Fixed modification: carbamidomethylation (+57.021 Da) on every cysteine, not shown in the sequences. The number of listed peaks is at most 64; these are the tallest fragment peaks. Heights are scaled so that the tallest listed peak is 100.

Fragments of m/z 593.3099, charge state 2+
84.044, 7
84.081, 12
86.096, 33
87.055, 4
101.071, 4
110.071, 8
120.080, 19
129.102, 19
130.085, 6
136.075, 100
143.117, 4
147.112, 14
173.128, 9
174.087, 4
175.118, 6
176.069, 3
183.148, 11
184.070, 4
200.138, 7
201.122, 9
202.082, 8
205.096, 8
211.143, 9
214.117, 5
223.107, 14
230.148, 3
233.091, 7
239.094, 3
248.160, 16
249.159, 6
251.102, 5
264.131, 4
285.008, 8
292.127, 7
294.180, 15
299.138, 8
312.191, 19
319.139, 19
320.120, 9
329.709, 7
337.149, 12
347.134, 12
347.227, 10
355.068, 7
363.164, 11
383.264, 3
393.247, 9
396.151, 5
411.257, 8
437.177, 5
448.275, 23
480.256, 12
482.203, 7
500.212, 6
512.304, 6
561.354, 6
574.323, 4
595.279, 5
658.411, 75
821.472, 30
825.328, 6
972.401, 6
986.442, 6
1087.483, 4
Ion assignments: 147.112 = y1, 248.160 = y2, 347.227 = y3, 448.275 = y4, 561.354 = y5, 658.411 = y6, 329.709 = y6(2+), 821.472 = y7, 202.082 = b3, 129.102 = y1-H2O, 130.085 = y1-NH3, 230.148 = y2-H2O, 184.070 = b3-H2O, 347.134 = b4-H2O, 87.055 = a2, 174.087 = a3, 173.128 = int. TV-CO, 183.148 = int. PI-CO, 201.122 = int. TV, 211.143 = int. PI, 223.107 = int. SY-CO, 233.091 = int. SY-H2O, 251.102 = int. SY, 294.180 = int. PIT-H2O, 312.191 = int. PIT, 411.257 = int. PITV, 512.304 = int. PITVT, 84.081 = Imm-K-NH3, 86.096 = Imm-L/I, 136.075 = Imm-Y
Proposed sequence: GGSYYPITVTK (confident, 99%)
Mods: none
Calculated mass: 1184.6077 Da
Intensity explained: 67%
Protein: methylcrotonoyl-CoA carboxylase (MEDL_20769, A0A8S3RI43)
Residues: 144-154
Residues the ladder does not order: G1-S3

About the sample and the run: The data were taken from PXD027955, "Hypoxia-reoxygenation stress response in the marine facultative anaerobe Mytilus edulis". Sample species: Mytilus edulis. Conditions of this sample: material: digestive gland mitochondria; extract: phosphoprotein enrichment; treatment: normoxic control. The digest was prepared with trypsin. Tandem mass spectra were obtained on Q Exactive.